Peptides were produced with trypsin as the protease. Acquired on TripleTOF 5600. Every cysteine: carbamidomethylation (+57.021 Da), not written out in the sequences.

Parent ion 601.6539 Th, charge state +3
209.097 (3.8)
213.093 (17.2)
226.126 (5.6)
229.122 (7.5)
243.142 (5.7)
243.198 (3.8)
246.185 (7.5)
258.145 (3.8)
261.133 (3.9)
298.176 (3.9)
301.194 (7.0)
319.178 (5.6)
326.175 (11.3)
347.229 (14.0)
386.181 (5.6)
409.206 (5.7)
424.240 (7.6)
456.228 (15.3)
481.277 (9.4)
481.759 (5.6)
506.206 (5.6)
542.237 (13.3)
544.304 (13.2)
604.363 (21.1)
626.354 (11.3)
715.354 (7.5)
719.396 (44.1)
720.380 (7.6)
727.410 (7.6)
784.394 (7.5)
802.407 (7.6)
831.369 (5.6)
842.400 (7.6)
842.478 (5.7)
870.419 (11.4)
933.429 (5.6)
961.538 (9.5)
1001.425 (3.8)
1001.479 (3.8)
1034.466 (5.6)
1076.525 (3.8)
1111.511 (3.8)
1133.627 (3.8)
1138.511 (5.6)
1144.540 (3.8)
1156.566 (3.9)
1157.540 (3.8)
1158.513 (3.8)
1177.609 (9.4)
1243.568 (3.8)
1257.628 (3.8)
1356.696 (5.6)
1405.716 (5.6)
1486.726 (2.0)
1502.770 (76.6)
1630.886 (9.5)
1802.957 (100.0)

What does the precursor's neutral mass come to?
It is 1801.940 Da, since (m/z − 1.00728) × 3 gives that value.

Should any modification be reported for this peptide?
No modifications to list.

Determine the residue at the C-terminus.
Lysine (K).

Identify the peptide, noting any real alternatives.
TAKPDITDNKDGTVTVK, 0.99

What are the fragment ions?
246.185 -> y2, 258.145 -> internal GTV, 326.175 -> internal PDI, 347.229 -> y3, 424.240 -> y8++, 481.277 -> y9++, 604.363 -> y6, 626.354 -> b6, 719.396 -> y7, 727.410 -> b7, 961.538 -> y9, 1177.609 -> y11, 1405.716 -> y13, 1502.770 -> y14, 1630.886 -> y15, 1802.957 -> parent

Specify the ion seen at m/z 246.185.
At m/z 246.185 the ion is y2, which denotes the last 2 residues (VK), charge 1+.

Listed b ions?
b6 and b7.

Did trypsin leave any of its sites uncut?
Yes, 1: after K10.